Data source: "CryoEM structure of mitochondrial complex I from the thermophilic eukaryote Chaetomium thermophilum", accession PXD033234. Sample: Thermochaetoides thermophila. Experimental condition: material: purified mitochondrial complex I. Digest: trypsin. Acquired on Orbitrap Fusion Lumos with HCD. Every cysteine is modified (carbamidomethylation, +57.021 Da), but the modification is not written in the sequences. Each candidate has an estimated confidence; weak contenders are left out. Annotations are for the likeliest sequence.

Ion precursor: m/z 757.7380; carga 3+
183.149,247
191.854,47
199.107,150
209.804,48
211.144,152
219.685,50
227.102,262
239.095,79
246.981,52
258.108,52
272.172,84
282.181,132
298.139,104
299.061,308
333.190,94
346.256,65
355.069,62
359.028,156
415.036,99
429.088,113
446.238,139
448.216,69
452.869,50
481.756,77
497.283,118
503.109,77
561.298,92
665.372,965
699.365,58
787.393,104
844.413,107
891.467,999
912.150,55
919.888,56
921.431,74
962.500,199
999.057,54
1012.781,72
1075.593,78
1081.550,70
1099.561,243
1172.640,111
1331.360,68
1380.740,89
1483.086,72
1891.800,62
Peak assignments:
m/z 272.172: y2 +PR
m/z 497.283: y4 +PQ
m/z 665.372: y6 +PA
m/z 333.190: y6++
m/z 891.467: y8 +PE
m/z 446.238: y8++
m/z 962.500: y9 +A
m/z 481.756: y9++
m/z 1075.593: y10 +I
m/z 1172.640: y11 +P
m/z 699.365: b7
m/z 1099.561: b11
m/z 1380.740: b14 +PIA
m/z 1081.550: b11-H2O
m/z 183.149: internal-PI-CO
m/z 199.107: internal-PE-CO
m/z 211.144: internal-PI
m/z 227.102: internal-PE
m/z 258.108: internal-AEG
m/z 282.181: internal-API
m/z 298.139: internal-APE
Sequence: AKAEGLELDTAPIAPEPAPQPR
Conf.: 90%
Alternatives: none
Backbone bonds with an ion: 8 of 21
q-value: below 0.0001
Observed mass: 2270.192 Da